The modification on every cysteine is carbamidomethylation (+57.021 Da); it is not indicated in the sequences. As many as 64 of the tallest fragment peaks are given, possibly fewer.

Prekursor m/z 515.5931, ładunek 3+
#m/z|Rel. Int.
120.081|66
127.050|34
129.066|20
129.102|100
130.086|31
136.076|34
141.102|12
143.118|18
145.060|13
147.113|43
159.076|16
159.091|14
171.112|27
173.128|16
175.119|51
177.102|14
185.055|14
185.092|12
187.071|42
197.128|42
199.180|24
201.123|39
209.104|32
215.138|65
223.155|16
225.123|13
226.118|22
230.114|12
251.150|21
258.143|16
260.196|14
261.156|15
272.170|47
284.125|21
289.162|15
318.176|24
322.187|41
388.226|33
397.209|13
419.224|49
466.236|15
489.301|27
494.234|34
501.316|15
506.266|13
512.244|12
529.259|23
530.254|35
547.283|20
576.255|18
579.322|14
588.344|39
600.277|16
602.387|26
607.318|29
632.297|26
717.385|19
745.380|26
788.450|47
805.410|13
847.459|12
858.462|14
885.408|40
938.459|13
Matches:
#1 GDIAHIYDIQTGNK, probability 98%
Mods: none
Chemical formula: C67H105N19O23
Precursor mass error: -3.6 ppm
Intensity explained: 33%
Backbone bonds with an ion: 8 of 13
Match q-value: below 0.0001
Protein match: DDB1- and CUL4-associated factor 1 (Dcaf1, Q80TR8)
Assigned peaks: 147.113: y1 +K | 261.156: y2 +N | 318.176: y3 +G | 419.224: y4 +T | 547.283: y5 +Q | 938.459: y8 +YDI | 494.234: b5 | 607.318: b6 +I | 885.408: b8 +YD | 129.102: y1-H2O | 130.086: y1-NH3 | 530.254: y5-NH3 | 145.060: a2 | 258.143: a3 | 466.236: a5 | 579.322: a6 | 322.187: internal IAH | 136.076: imm Y

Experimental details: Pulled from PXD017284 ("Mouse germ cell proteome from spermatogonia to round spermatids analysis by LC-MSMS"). Biological source: Mus musculus. Sample conditions: material: male germ cells; time: round spermatids; fraction: fraction 1. Peptides were produced with trypsin as the protease. Fragmentation by HCD; spectra measured on Q Exactive HF.